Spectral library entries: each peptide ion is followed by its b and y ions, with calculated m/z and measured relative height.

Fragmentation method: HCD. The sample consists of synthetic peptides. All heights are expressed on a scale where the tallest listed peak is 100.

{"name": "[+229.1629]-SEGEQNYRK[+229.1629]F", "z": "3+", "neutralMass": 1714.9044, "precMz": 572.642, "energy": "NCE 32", "msms": [[166.086, 6, "y1+"], [317.202, 11, "b1+"], [340.226, 5, "y3++"], [421.758, 13, "y4++"], [446.245, 27, "b2+"], [478.779, 9, "y5++"], [503.266, 17, "b3+"], [523.344, 49, "y2+"], [542.809, 100, "y6++"], [597.291, 19, "b8++"], [632.309, 89, "b4+"], [635.841, 41, "y8++"], [700.362, 16, "y9++"], [760.367, 21, "b5+"], [874.410, 23, "b6+"]]}

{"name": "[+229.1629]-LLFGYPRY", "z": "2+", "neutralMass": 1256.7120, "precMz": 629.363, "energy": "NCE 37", "msms": [[182.081, 4, "y1+"], [338.182, 3, "y2+"], [343.254, 83, "b1+"], [435.235, 23, "y3+"], [456.338, 53, "b2+"], [538.826, 28, "b7++"], [598.298, 6, "y4+"], [603.407, 27, "b3+"], [655.320, 25, "y5+"], [660.428, 100, "b4+"], [802.388, 33, "y6+"], [823.492, 67, "b5+"], [915.472, 47, "y7+"], [920.544, 5, "b6+"]]}

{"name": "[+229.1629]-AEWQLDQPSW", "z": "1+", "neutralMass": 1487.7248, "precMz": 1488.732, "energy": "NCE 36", "msms": [[205.097, 2, "y1+"], [292.129, 6, "y2+"], [301.207, 27, "b1+"], [389.182, 6, "y3+"], [430.250, 97, "b2+"], [616.329, 55, "b3+"], [744.388, 83, "b4+"], [857.472, 20, "b5+"], [972.499, 100, "b6+"], [1100.557, 13, "b7+"]]}

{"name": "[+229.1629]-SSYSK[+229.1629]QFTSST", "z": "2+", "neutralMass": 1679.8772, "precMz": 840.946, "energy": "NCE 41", "msms": [[120.066, 4, "y1+"], [207.098, 7, "y2+"], [317.202, 56, "b1+"], [404.234, 63, "b2+"], [506.297, 48, "b5++"], [567.298, 66, "b3+"], [570.327, 100, "b6++"], [643.861, 50, "b7++"], [654.330, 59, "b4+"], [694.385, 34, "b8++"], [737.901, 14, "b9++"], [781.417, 10, "b10++"], [1011.588, 10, "b5+"], [1027.562, 15, "y7+"], [1114.594, 16, "y8+"], [1139.646, 8, "b6+"], [1277.657, 7, "y9+"], [1364.690, 7, "y10+"]]}

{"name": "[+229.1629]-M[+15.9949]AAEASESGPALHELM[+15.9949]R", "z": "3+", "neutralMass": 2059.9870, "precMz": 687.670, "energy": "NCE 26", "msms": [[175.119, 17, "y1+"], [351.174, 33, "y5++"], [407.716, 17, "y6++"], [435.238, 17, "y3+"], [491.761, 100, "y8++"], [519.280, 17, "b3+"], [520.271, 67, "y9++"], [563.787, 75, "y10++"], [564.281, 67, "y4+"], [628.309, 8, "y11++"], [648.322, 42, "b4+"], [671.825, 17, "y12++"], [701.340, 92, "y5+"], [707.343, 8, "y13++"], [719.360, 58, "b5+"], [749.364, 33, "b13++"], [806.392, 25, "b6+"], [807.383, 8, "y15++"], [813.885, 25, "b14++"], [814.424, 42, "y6+"], [870.427, 8, "b15++"], [885.461, 17, "y7+"], [935.434, 42, "b7+"], [943.945, 17, "b16++"], [982.514, 50, "y8+"], [1022.466, 25, "b8+"], [1039.535, 25, "y9+"], [1079.488, 50, "b9+"], [1126.567, 25, "y10+"], [1247.578, 8, "b11+"], [1360.662, 8, "b12+"]]}